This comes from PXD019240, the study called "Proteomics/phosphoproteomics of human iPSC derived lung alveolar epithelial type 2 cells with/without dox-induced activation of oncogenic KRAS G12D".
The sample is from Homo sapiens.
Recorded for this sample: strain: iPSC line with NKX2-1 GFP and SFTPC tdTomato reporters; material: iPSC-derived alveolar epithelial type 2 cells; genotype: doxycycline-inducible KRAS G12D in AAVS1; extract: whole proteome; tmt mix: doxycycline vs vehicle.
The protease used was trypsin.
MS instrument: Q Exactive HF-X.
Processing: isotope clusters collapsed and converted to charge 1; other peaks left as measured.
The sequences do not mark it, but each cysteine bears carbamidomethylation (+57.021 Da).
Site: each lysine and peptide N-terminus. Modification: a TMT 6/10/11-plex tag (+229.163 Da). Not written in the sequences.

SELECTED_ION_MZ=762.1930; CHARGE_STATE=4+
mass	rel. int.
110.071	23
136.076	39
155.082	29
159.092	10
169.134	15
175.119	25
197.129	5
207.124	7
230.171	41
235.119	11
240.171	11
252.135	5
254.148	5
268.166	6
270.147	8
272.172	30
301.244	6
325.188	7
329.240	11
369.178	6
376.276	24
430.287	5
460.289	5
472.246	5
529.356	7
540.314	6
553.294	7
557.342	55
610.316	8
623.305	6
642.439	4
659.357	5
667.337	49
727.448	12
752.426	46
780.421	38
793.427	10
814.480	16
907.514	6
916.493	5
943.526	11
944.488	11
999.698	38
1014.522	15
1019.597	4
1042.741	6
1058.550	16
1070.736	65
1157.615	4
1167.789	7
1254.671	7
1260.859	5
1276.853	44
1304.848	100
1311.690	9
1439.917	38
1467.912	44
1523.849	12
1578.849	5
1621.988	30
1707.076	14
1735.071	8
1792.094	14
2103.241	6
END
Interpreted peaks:
| m/z | ion |
|---|---|
| 175.12 | y1 |
| 460.29 | y4 |
| 557.34 | y5 |
| 727.45 | y7 |
| 814.48 | y8 |
| 943.53 | y9 |
| 1058.55 | y10 |
| 1157.62 | y11 |
| 1254.67 | y12 |
| 1311.69 | y13 |
| 1578.85 | y16 |
| 329.24 | b1 |
| 430.29 | b2 |
| 529.36 | b3 |
| 642.44 | b4 |
| 999.70 | b5 |
| 1070.74 | b6 |
| 1167.79 | b7 |
| 1304.85 | b8 |
| 1467.91 | b9 |
| 1621.99 | b11 |
| 1735.07 | b12 |
| 1792.09 | b13 |
| 2103.24 | b16 |
| 540.31 | y5-NH3 |
| 301.24 | a1 |
| 1042.74 | a6 |
| 1276.85 | a8 |
| 1439.92 | a9 |
| 1707.08 | a12 |
| 155.08 | int. PG |
| 169.13 | int. PV-CO |
| 197.13 | int. PV |
| 207.12 | int. PH-CO |
| 235.12 | int. PH |
| 252.14 | int. PTA-H2O |
| 268.17 | int. PGI |
| 270.15 | int. PTA |
| 325.19 | int. PGIG |
| 369.18 | int. GPVD |
| 110.07 | imm(H) |
| 136.08 | imm(Y) |
| 230.17 | whole tag |
Possible sequences:
  VTVIKAPHYPGIGPVDESGIPTAIR: 99%
Error: +0.0 ppm
Bonds covered: 20 of 24
Species: Homo sapiens
Neutral mass: 3044.743 Da